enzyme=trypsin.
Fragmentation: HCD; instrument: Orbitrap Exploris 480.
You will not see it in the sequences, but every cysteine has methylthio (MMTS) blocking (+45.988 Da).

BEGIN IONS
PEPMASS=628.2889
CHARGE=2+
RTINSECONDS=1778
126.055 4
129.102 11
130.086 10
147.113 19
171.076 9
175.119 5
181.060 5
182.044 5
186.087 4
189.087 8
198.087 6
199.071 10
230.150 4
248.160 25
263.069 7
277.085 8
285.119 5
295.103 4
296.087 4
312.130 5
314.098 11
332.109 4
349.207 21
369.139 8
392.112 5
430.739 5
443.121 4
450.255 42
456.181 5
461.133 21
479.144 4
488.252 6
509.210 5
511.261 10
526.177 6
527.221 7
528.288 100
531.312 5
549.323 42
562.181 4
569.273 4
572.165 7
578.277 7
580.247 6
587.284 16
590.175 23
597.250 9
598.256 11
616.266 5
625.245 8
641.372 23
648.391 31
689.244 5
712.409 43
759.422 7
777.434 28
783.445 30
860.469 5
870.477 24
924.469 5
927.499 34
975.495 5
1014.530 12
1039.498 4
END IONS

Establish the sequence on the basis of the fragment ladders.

Precursor m/z = 628.2889, charge = 2+, neutral mass = 1254.563 Da.

y series, read from the C-terminus, starting from water plus a proton (19.018):
y1 147.113: +128.095 = K
y2 248.160: +101.047 = T
y3 349.207: +101.047 = T
y4 450.255: +101.048 = T
y5 549.323: +99.068 = V
y6 648.391: +99.068 = V
y7 777.434: +129.043 = E
y8 924.469: +147.035 = M(+15.99)
y9 1039.498: +115.029 = D
Mass difference, last y ion to MH+: 216.07 = a gap that could be D + T, or E + S

b series read N-terminus first; origin at a proton (1.007):
b? 332.109: +331.102 = a gap (residues unknown)
b? 479.144: +147.035 = M(+15.99)

Together the steps give [216.07 Da]DM(+15.99)EVVTTTK, with each open stretch written as its mass.

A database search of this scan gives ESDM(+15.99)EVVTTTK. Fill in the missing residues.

The gap of 216.07 is ES, calculated 216.075.
Its calculated mass is 1254.565 Da, and the precursor gives 1254.563.

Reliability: secure
Fragment annotation: 129.102: y1-H2O; 130.086: y1-NH3; 147.113: y1; 189.087: a2; 199.071: b2-H2O; 230.150: y2-H2O; 248.160: y2; 314.098: b3-H2O; 332.109: b3; 349.207: y3; 392.112: internal DM(+15.99)E; 450.255: y4; 461.133: b4-H2O; 479.144: b4; 531.312: y5-H2O; 549.323: y5; 590.175: b5-H2O; 648.391: y6; 689.244: b6-H2O; 759.422: y7-H2O; 777.434: y7; 860.469: y8-CH4SO; 924.469: y8; 975.495: y9-CH4SO; 1039.498: y9
Probable second peptide in the scan: AGGGSGSAAIPANAR (2+), giving 175.119: y1; 186.087: b3; 528.288: y5; 616.266: b9; 641.372: y6; 712.409: y7; 783.445: y8; 870.477: y9; 927.499: y10; 1014.530: y11